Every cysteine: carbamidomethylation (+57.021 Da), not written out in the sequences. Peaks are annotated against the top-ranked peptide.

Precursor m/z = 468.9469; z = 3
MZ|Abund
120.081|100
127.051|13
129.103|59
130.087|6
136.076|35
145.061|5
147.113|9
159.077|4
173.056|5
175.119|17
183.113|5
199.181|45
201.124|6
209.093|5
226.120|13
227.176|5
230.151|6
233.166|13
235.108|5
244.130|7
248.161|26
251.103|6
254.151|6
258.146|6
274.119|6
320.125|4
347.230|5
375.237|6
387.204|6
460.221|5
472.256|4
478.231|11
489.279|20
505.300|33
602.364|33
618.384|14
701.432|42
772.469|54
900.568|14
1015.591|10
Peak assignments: 175.119: y(1); 375.237: y(3); 489.279: y(4); 602.364: y(5); 701.432: y(6); 772.469: y(7); 900.568: y(8); 1015.591: y(9); 227.176: b(2); 472.256: y(4)-NH3; 199.181: a(2); 183.113: int. TV-H2O; 201.124: int. TV; 244.130: int. DK; 478.231: int. YDKA; 136.076: imm. Y
Best match: LIYDKAVLNTVR (confidence 0.99)
PTMs: none
Error: +3.7 ppm
Matched intensity: 47%
Observed mass: 1403.819 Da
Residues whose order the peaks leave open: T10-V11
Looks chimeric with: GDFISAVTK, 2+, precursor 469.26. Ions: 147.113: y(1); 173.056: b(2); 248.161: y(2); 320.125: b(3); 347.230: y(3); 505.300: y(5); 618.384: y(6)

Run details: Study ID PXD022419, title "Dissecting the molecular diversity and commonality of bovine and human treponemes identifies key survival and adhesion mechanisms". Cell pellets lysed in SDS/DTT with heating and sonication, FASP digestion with trypsin, desalted; nanoLC on a 50 cm C18 column with a 90 min gradient; Q Exactive data-dependent top-10 HCD. Recorded for this sample: material: cell pellet. The enzyme used for digestion was trypsin. The mass spectrometer used for acquisition was Q Exactive.